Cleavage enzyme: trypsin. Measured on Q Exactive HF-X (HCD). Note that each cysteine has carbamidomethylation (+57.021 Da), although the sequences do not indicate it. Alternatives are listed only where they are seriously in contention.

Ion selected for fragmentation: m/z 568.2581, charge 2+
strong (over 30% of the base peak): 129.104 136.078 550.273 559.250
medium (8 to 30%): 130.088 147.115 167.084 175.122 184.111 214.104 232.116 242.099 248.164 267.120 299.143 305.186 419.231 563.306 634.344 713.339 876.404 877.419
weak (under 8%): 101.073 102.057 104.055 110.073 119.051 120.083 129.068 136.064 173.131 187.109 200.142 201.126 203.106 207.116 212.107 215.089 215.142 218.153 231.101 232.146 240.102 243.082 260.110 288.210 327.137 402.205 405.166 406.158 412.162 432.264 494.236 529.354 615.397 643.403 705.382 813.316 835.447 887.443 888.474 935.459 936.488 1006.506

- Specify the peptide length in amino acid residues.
  The peptide is 9 residues long.

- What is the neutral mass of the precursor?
  Applying (m/z − 1.00728) × 2 yields 1134.502 Da.

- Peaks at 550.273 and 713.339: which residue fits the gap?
  The residue matching the gap of 163.066 is tyrosine (Y), residue mass 163.063.

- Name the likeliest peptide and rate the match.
  QMYYMNSAK
ID confidence: 0.99
Runners-up: none close

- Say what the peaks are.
  147.115  y1
218.153  y2
305.186  y3
419.231  y4
550.273  y5
713.339  y6
876.404  y7
260.110  b2
129.104  y1-H2O
130.088  y1-NH3
201.126  y2-NH3
402.205  y4-NH3
242.099  b2-H2O
243.082  b2-NH3
405.166  b3-H2O
813.316  b6-H2O
101.073  a1
232.116  a2
559.250  precursor-H2O++
299.143  YY-CO internal
327.137  YY internal
104.055  imm M
136.078  imm Y
Probably mixed in: KAGGVLDMDTK (2+, m/z 567.80): b2 200.142, y2 248.164, y4 494.236, b9 887.443, y9 935.459, y10 1006.506